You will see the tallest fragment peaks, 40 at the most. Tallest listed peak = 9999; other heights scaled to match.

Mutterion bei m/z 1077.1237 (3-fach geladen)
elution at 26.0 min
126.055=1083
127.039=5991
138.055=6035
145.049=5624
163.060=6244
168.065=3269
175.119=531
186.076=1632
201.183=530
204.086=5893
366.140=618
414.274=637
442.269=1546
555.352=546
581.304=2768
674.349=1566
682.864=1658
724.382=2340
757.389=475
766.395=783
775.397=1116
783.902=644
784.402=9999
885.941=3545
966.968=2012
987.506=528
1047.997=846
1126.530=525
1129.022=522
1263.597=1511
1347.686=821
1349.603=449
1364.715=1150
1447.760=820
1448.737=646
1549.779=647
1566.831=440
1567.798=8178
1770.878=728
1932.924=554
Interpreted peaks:
175.12,y1
581.30,y5
442.27,b1
555.35,b2
414.27,a1
138.06,HexNAc fragment oxonium
168.07,HexNAc-2H2O oxonium
186.08,HexNAc-H2O oxonium
204.09,HexNAc oxonium
366.14,HexHexNAc oxonium
682.86,Y0 2+
784.40,Y1 2+
885.94,Y2 2+
966.97,Y3 2+
1048.00,Y4 2+
1129.02,Y5 2+
1364.72,Y0
1567.80,Y1
1770.88,Y2
1932.92,Y3
Call: (+304.21)-HLN(+1864.63)DTFSAR [0.90]
Elemental formula: C122[13C]7H209N20[15N]O73; Calculated mass: 3228.3493 Da; Mass error: -0.0 ppm; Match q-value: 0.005; Order taken from the database: N3-D4, T5-A8

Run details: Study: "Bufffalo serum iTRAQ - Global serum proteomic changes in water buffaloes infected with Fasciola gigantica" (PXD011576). organism=Bos taurus. Serum depleted of abundant proteins (ProteoMiner), trypsin digested, iTRAQ 8-plex labelled, pooled, high-pH reversed-phase fractionated; nanoLC C18 on Orbitrap Fusion Lumos, positive DDA. Sample conditions: material: serum; extract: abundant protein depletion (ProteoMiner), tryptic peptides. The protease used was trypsin. Dissociation method: HCD.